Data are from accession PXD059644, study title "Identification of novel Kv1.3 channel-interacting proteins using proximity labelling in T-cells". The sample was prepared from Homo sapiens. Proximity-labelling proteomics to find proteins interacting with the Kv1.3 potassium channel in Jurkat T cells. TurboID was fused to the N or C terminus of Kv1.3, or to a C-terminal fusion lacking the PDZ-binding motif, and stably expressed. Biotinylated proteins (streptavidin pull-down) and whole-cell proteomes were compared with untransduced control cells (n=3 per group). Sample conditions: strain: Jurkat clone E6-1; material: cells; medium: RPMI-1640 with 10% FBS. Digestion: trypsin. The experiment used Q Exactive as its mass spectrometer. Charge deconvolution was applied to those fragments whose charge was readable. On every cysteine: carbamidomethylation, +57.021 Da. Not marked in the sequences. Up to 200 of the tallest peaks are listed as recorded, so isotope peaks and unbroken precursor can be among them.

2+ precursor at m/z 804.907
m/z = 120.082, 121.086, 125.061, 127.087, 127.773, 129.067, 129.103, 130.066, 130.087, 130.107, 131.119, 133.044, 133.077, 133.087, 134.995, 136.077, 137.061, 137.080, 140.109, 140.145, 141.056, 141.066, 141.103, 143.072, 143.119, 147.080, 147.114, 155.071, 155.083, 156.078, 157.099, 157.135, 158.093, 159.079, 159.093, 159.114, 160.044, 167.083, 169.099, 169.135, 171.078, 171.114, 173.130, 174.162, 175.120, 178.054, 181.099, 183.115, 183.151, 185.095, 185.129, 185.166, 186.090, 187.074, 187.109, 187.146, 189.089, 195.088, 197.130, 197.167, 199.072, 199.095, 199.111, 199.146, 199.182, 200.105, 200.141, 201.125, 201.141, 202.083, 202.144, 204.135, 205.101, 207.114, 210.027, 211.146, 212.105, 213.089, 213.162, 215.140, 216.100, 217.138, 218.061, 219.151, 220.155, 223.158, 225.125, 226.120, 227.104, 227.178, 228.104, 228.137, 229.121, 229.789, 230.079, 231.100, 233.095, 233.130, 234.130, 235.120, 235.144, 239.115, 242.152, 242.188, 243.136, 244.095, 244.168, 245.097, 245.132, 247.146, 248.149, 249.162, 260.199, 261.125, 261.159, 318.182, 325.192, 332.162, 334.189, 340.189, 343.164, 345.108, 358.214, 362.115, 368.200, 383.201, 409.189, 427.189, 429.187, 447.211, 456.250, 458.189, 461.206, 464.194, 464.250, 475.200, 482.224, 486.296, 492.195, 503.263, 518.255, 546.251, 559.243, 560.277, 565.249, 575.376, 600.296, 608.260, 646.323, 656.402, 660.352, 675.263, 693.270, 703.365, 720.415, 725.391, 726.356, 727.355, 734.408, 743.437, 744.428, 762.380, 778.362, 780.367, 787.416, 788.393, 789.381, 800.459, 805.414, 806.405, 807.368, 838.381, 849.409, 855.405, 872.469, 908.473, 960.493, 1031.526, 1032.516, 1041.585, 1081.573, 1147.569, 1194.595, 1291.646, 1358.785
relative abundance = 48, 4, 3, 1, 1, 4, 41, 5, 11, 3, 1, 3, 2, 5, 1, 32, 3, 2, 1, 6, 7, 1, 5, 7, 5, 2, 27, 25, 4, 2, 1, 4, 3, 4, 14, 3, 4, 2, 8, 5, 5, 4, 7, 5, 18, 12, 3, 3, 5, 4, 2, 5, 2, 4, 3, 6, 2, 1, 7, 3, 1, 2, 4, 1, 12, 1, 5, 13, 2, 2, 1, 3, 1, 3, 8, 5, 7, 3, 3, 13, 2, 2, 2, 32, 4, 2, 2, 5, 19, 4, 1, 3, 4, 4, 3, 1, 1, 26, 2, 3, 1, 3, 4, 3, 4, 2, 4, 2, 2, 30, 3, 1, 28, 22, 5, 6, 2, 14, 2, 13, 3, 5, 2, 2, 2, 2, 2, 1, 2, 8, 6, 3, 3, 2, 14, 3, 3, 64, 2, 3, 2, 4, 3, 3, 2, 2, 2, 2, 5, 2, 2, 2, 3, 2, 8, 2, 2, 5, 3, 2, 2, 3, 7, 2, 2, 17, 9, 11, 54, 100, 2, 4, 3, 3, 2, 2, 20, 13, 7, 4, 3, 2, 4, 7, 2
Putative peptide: VFAPYACGSGIPEIK - near certain
Modified residues: only the fixed ones
Calculated monoisotopic mass: 1607.8018 Da
Matched intensity: 35%
Neutral mass: 1607.799 Da
Residues whose order the peaks leave open: V1-F2, G10-I11, P12-E13
Peak labels: 147.114 [y1 +K], 260.199 [y2 +I], 486.296 [y4 +PE], 656.402 [y6 +GI], 743.437 [y7 +S], 800.459 [y8 +G], 960.493 [y9 +C], 1031.526 [y10 +A], 1194.595 [y11 +Y], 1291.646 [y12 +P], 646.323 [y12^2], 247.146 [b2 +VF], 318.182 [b3 +A], 129.103 [y1-H2O], 130.087 [y1-NH3], 242.188 [y2-H2O], 219.151 [a2], 202.083 [int GSG], 332.162 [int APY], 340.189 [int IPE], 362.115 [int CGSG], 492.195 [int PYAC], 120.082 [Imm-F], 133.044 [Imm-C(cam)], 136.077 [Imm-Y], 121.086 [Imm-F 13C], 130.107 [y1-H2O 13C], 137.080 [Imm-Y 13C], 220.155 [a2 13C], 248.149 [b2 13C]